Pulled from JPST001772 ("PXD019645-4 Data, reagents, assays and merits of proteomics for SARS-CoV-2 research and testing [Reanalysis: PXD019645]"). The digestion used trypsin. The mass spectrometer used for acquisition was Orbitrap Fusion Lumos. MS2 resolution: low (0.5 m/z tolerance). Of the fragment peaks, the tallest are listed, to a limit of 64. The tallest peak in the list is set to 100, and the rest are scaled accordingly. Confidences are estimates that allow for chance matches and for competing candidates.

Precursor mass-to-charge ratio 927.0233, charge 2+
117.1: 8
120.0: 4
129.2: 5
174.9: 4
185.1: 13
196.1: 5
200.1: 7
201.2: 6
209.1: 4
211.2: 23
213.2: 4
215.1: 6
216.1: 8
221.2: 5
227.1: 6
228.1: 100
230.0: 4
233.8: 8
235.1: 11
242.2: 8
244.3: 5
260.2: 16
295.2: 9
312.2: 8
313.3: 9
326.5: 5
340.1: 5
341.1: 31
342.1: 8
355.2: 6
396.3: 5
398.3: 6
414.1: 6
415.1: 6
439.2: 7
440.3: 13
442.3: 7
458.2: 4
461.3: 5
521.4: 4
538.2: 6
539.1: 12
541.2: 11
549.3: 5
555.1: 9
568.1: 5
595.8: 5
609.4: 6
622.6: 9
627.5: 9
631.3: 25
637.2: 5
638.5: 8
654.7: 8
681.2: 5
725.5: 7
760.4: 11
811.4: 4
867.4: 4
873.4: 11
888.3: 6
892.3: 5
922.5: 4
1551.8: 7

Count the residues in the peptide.
17 residues.

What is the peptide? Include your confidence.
{"VQIVDPSQILEGINLSK": 0.99}

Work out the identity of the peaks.
200.1 (a2) | 211.2 (b2-NH3) | 216.1 (y2-H2O) | 228.1 (b2) | 313.3 (a3) | 341.1 (b3) | 440.3 (b4) | 461.3 (y4) | 538.2 (b5-NH3) | 555.1 (b5) | 631.3 (y6) | 760.4 (y7) | 867.4 (b8) | 873.4 (y8)